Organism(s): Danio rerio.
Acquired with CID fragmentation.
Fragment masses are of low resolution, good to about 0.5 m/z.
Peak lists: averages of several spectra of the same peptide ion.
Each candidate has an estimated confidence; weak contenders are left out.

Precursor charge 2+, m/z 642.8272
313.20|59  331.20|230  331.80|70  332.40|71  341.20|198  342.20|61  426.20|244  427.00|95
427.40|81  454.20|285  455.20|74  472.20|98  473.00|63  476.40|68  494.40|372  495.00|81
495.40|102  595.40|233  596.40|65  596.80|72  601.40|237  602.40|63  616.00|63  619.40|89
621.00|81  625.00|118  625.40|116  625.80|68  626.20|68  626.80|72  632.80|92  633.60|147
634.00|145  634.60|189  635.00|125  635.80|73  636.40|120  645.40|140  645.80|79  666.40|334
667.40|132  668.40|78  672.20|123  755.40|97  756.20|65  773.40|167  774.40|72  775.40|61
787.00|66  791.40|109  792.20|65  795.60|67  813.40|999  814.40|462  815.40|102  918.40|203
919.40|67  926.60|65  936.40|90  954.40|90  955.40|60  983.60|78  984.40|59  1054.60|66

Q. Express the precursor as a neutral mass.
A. In daltons, 1283.640, from (m/z − 1.00728) × 2.

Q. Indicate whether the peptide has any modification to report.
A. No.

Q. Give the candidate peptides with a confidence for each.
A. ETAGIFATYPSK
How sure: 99%

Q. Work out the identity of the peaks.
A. 313.20 -> y3-18, 331.20 -> y3, 341.20 -> b4-18, 454.20 -> b5-18, 455.20 -> b5-18 isotope, 472.20 -> b5, 494.40 -> y4, 595.40 -> y5, 596.40 -> y5 isotope, 601.40 -> b6-18, 602.40 -> b6-18 isotope, 619.40 -> b6, 634.00 -> p-18^2, 666.40 -> y6, 667.40 -> y6 isotope, 773.40 -> b8-18, 774.40 -> b8-18 isotope, 791.40 -> b8, 813.40 -> y7, 814.40 -> y7 isotope, 926.60 -> y8, 936.40 -> b9-18, 954.40 -> b9, 955.40 -> b9 isotope, 983.60 -> y9, 984.40 -> y9 isotope, 1054.60 -> y10

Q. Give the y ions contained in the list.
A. y3, y4, y5, y6, y7, y8, y9 and y10.

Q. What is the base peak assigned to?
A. What appears at m/z 813.40 is y7, namely the last 7 residues (FATYPSK), charge 1+.

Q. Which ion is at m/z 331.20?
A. It is y3 at m/z 331.20: the last 3 residues (PSK), charge 1+.

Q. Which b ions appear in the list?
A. b5, b6, b8 and b9.